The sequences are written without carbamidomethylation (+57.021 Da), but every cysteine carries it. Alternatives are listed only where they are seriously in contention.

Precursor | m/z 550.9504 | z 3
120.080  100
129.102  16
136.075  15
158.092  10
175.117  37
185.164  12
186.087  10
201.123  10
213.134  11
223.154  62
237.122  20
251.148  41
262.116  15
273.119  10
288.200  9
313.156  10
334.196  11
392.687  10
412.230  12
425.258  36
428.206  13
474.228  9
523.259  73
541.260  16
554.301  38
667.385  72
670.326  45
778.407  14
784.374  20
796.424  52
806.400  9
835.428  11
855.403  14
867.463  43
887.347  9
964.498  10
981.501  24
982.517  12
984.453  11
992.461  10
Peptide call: HISGQFNAELEHIR
Match probability: 99%
Lower-ranked matches: none close
PTMs: none; Molecular formula: C72H111N23O22; Monoisotopic mass: 1649.8274 Da; Bond coverage: 10 of 13; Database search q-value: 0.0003; Measured neutral mass: 1649.829 Da
Marked peaks: 120.080 -> immonium F; 158.092 -> y1-NH3; 175.117 -> y1; 186.087 -> int(GQ); 201.123 -> int(IS); 213.134 -> y3^2+; 223.154 -> a2; 251.148 -> b2; 262.116 -> int(FN); 273.119 -> int(SGQ); 288.200 -> y2; 334.196 -> y5^2+; 392.687 -> b7^2+; 425.258 -> y3; 428.206 -> b8^2+; 523.259 -> b5; 554.301 -> y4; 667.385 -> y5; 670.326 -> b6; 778.407 -> y6-H2O; 784.374 -> b7; 796.424 -> y6; 855.403 -> b8; 867.463 -> y7; 981.501 -> y8; 984.453 -> b9

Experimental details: The peptides result from digestion with trypsin. The measurements used Orbitrap Exploris 480 as the mass spectrometer and HCD for fragmentation.